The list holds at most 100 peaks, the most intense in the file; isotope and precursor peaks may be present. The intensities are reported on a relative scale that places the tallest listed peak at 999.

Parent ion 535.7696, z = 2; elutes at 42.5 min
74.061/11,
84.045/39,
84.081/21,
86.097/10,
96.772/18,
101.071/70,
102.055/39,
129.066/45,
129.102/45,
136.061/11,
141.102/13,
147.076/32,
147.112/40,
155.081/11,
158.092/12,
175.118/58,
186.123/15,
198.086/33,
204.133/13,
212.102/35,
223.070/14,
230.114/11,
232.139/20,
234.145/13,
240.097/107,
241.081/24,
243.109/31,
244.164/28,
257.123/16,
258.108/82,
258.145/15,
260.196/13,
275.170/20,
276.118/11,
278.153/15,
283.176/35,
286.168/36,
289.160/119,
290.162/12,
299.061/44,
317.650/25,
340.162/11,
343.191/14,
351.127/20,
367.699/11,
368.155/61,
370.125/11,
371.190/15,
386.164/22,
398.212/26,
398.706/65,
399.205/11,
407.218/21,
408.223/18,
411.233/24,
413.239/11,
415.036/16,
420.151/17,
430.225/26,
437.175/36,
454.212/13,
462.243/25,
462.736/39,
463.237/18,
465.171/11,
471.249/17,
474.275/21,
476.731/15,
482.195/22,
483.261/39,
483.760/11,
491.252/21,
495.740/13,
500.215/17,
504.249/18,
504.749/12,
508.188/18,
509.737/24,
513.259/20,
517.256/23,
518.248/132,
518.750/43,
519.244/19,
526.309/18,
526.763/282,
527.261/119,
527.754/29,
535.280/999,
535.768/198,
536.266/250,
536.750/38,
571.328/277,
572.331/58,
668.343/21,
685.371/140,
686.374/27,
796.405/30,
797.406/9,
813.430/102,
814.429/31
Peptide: EQQNPK(cam)GGR, 0.90
Modifications: carbamidomethylation on K6
Calculated mass: 1069.5265 Da
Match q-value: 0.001
Ion assignments: E-H2O immonium (84.05), Q immonium (101.07), a1 (102.06), y1-NH3 (158.09), y1 (175.12), NP internal (212.10), a2 (230.11), y2 (232.14), b2-H2O (240.10), b2-NH3 (241.08), QN internal (243.11), QQ internal (257.12), b2 (258.11), PK(cam) internal (283.18), y5 2+ (286.17), y3 (289.16), y3 M+1 (290.16), QNP internal (340.16), y6 2+ (343.19), b3-H2O (368.16), b3 (386.16), y7-NH3 2+ (398.71), y7-NH3 2+ M+1 (399.21), y7 2+ (407.22), y8-NH3 2+ (462.74), y8-NH3 2+ M+1 (463.24), y8 2+ (471.25), y4 (474.28), b4-H2O (482.20), prec-H2O 2+ (526.76), prec-H2O 2+ M+1 (527.26), prec 2+ (535.77), prec 2+ M+1 (536.27), y5 (571.33), y5 M+1 (572.33), y6-NH3 (668.34), y6 (685.37), y6 M+1 (686.37), y7-NH3 (796.41), y7-NH3 M+1 (797.41), y7 (813.43), y7 M+1 (814.43)

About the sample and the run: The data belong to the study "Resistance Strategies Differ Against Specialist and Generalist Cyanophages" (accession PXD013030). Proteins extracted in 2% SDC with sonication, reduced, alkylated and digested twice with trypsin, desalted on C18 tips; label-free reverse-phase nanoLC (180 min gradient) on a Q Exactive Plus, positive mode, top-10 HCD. Experimental condition: organism: Synechococcus; treatment: cyanophage infection. Protein cleavage by trypsin. How were the ions fragmented? By HCD.